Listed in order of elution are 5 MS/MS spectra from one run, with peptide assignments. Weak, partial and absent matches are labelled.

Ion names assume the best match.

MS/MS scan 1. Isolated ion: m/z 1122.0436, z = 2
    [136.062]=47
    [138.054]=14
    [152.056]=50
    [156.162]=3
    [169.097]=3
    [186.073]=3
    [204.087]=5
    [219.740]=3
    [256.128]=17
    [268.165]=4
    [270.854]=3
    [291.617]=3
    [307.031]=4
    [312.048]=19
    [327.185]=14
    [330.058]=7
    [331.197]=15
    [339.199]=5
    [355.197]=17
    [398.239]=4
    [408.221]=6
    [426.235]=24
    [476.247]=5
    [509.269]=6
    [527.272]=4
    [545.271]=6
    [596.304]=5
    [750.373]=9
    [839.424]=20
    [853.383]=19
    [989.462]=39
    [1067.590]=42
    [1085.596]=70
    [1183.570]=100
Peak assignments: nothing assigned
Putative peptide: unknown

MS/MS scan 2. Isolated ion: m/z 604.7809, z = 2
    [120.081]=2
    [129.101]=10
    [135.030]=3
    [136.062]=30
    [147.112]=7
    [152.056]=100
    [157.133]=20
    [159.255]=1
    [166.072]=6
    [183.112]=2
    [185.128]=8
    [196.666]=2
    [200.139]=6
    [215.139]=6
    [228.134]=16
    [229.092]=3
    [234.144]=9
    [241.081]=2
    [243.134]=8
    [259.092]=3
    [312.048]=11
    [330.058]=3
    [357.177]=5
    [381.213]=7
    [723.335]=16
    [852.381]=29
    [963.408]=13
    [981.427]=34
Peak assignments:
ion	m/z
y1 +K	147.112
y8	852.381
y9 +E	981.427
b2 +VQ	228.134
b3 +E	357.177
y1-H2O	129.101
y9-H2O	963.408
a2	200.139
Putative peptide: VQELAPAS(+79.97)GEK [50%]

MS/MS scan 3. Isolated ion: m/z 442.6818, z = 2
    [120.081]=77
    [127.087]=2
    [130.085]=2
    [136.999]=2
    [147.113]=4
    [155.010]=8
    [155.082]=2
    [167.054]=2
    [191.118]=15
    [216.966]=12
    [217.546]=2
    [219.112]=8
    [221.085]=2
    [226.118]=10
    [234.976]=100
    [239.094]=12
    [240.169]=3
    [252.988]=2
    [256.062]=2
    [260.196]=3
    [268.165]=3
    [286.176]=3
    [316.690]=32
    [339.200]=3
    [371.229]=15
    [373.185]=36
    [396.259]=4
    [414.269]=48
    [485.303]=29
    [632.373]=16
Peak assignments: nothing assigned
Putative peptide: unassigned

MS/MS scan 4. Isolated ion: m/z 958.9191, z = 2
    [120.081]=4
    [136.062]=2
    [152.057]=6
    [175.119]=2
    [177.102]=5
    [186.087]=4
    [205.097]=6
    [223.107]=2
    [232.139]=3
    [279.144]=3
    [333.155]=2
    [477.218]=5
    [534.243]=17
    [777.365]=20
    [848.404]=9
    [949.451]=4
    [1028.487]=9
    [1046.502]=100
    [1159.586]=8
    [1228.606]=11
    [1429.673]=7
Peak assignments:
ion	m/z
y1 +R	175.119
y2 +G	232.139
y6	534.243
y9 +GSV	777.365
y10 +A	848.404
y11 +T	949.451
y12 +P	1046.502
y13 +L	1159.586
b2 +GF	205.097
y12-H2O	1028.487
y14-H3PO4	1228.606
y16-H3PO4	1429.673
a2	177.102
internal-GQ	186.087
internal-FGQ	333.155
immonium F	120.081
Putative peptide: GFGQSNS(+79.97)LPTAGSVGGGMGR [80%] or GFGQS(+79.97)NSLPTAGSVGGGMGR [20%]

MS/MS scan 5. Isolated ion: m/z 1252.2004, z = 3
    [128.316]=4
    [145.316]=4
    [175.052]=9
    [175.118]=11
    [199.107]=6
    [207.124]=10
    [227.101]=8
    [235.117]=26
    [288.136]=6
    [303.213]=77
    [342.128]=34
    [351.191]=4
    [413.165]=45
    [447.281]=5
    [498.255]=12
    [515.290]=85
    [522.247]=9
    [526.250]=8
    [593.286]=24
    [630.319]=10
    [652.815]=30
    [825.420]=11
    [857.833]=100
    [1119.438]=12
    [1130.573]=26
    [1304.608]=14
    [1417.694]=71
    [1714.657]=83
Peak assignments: nothing assigned
Putative peptide: none found

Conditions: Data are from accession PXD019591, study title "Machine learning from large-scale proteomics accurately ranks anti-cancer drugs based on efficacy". Sample species: Homo sapiens. Sample conditions: material: cancer cell line. The protease here was trypsin. The mass spectrometer was Q Exactive Plus.